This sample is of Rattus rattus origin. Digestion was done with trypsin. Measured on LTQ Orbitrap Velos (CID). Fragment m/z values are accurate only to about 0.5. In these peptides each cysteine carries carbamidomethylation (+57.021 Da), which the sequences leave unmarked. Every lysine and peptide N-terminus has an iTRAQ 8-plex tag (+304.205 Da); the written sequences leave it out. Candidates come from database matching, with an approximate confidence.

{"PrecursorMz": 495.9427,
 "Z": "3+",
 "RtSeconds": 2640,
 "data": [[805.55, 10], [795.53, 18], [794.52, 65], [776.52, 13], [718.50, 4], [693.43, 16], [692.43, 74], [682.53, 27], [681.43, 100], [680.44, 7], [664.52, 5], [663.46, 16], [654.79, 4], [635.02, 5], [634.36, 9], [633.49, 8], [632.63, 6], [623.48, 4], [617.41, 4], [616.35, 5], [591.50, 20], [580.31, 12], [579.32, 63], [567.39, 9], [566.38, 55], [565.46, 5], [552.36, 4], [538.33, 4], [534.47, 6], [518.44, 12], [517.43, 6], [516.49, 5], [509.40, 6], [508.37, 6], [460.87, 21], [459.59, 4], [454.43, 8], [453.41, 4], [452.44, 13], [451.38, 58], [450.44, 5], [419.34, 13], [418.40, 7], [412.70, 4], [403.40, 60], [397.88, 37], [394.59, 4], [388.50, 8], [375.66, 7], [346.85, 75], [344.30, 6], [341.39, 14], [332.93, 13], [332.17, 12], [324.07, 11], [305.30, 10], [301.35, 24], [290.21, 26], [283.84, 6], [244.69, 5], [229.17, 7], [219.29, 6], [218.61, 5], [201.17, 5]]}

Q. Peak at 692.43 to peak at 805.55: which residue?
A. The gap amounts to 113.12; the matching residue is leucine or isoleucine (L/I) at residue mass 113.08.

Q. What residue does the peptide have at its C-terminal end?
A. Lysine [K].

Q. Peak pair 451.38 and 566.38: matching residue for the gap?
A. It works out to 115.00, which fits aspartate (D) (residue mass 115.03).

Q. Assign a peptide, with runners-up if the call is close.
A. NCILDDK
Reliability: almost certain, 99%

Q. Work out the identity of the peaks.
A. [(681.43, "y3"), (346.85, "b3 2+"), (692.43, "b3"), (794.52, "y4"), (579.32, "b2"), (403.40, "b4 2+"), (451.38, "y1"), (566.38, "y2"), (397.88, "y4 2+"), (682.53, "y3 M+1"), (460.87, "b5 2+"), (795.53, "y4 M+1"), (663.46, "y3-H2O"), (693.43, "b3 M+1"), (341.39, "y3 2+"), (419.34, "b1"), (776.52, "y4-H2O"), (452.44, "y1 M+1"), (580.31, "b2 M+1"), (518.44, "b6 2+"), (805.55, "b4"), (567.39, "y2 M+1"), (454.43, "y5 2+"), (534.47, "y6 2+")]

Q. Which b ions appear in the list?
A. b1, b2, b3, b4, b5 and b6.